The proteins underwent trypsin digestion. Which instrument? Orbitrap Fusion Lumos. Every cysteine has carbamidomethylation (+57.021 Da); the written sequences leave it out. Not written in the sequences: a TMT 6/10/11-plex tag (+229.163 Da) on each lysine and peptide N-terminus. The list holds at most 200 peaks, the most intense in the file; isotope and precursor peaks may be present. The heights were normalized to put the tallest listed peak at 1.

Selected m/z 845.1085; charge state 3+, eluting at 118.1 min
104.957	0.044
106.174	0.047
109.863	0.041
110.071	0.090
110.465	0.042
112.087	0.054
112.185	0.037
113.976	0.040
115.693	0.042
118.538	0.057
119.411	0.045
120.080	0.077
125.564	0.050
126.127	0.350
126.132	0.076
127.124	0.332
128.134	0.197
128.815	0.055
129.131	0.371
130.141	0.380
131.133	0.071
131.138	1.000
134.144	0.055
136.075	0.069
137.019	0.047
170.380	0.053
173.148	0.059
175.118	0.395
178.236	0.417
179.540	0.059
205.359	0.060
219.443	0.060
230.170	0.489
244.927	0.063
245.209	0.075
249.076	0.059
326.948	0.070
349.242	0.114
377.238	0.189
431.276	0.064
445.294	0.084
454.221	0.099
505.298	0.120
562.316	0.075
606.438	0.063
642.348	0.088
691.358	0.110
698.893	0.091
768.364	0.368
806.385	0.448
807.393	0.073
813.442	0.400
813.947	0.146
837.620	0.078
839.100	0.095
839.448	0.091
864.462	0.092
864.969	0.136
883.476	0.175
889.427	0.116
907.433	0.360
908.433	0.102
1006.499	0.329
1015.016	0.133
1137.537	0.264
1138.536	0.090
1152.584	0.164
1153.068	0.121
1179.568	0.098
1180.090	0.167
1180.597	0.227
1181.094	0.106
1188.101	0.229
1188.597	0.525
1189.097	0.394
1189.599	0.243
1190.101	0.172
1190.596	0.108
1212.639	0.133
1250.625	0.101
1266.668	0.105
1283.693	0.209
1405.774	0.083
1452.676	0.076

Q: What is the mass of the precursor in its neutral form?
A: 2532.304 Da, where the mass equals 3 times (m/z − 1.00728).

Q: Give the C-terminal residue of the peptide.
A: R, arginine.

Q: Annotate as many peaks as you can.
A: 175.118 is y1 +R, 768.364 is y6, 1283.693 is y9 +ASK, 642.348 is y9²⁺, 698.893 is y10²⁺ +I, 864.462 is y13²⁺ +TVM, 1015.016 is y16²⁺ +GED, 377.238 is b1 +F, 505.298 is b2 +Q, 562.316 is b3 +G, 691.358 is b4 +E, 806.385 is b5 +D, 907.433 is b6 +T, 1006.499 is b7 +V, 1137.537 is b8 +M, 1250.625 is b9 +I, 883.476 is b12²⁺ +ASK, 1266.668 is y9-NH3, 889.427 is b6-H2O, 349.242 is a1, 839.100 is precursor-H2O³⁺, 445.294 is int(SK), 112.087 is immonium R-NH3, 120.080 is immonium F, 136.075 is immonium Y, 230.170 is whole tag, 126.127 is reporter, 126.132 is reporter, 127.124 is reporter, 128.134 is reporter, 129.131 is reporter, 130.141 is reporter, 131.133 is reporter, 131.138 is reporter, 807.393 is b5 iso1, 864.969 is y13²⁺ iso1, 908.433 is b6 iso1, 1138.536 is b8 iso1

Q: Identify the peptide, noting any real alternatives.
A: FQGEDTVMIASKPYAFDR
Confidence: almost certain

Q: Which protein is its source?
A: Kinesin-like protein (KIF5B, A0ABI7ZCH8), residues 33 to 50.

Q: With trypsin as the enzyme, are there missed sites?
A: No site was missed.

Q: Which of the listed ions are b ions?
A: b1, b2, b3, b4, b5, b6, b7, b8, b9 and b12.

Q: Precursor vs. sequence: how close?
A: The calculated value is m/z 845.1102, and the resulting error is -2.0 ppm.